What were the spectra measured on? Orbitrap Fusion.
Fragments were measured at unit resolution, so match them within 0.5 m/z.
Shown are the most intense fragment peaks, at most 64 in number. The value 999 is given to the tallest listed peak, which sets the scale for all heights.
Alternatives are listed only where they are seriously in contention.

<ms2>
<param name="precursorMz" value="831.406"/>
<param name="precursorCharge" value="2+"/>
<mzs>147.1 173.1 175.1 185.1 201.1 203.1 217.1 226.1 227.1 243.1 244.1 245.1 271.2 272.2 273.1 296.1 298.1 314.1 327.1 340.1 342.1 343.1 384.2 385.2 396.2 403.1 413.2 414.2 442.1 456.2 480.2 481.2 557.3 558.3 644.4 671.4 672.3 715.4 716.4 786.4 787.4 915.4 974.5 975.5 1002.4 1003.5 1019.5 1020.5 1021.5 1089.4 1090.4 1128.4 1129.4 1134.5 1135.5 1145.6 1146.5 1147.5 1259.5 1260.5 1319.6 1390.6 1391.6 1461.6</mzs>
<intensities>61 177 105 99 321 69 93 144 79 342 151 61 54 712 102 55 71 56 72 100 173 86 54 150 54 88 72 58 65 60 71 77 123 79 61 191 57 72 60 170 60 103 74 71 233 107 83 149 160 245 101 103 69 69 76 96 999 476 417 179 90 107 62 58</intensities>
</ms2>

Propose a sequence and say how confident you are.
SLAMLGSSEDNTALSR[+10.0083]
Estimated confidence: near certain
Other contenders: none found

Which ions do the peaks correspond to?
173.1 a2 | 185.1 y1 | 201.1 b2 | 272.2 y2 or b3 | 385.2 y3 or b4-H2O | 403.1 b4 | 456.2 y4 | 557.3 y5 | 671.4 y6 | 672.3 y6+i | 786.4 y7 | 787.4 y7+i | 915.4 y8 | 1002.4 y9 | 1003.5 y9+i | 1089.4 y10 | 1090.4 y10+i | 1128.4 y11-H2O | 1146.5 y11 | 1147.5 y11+i | 1259.5 y12 | 1390.6 y13 or b14 | 1461.6 y14

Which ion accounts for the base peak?
m/z 1146.5 is labelled y11, which refers to the last 11 residues (GSSEDNTALSR), charge 1+.

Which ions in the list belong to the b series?
b2 and b4.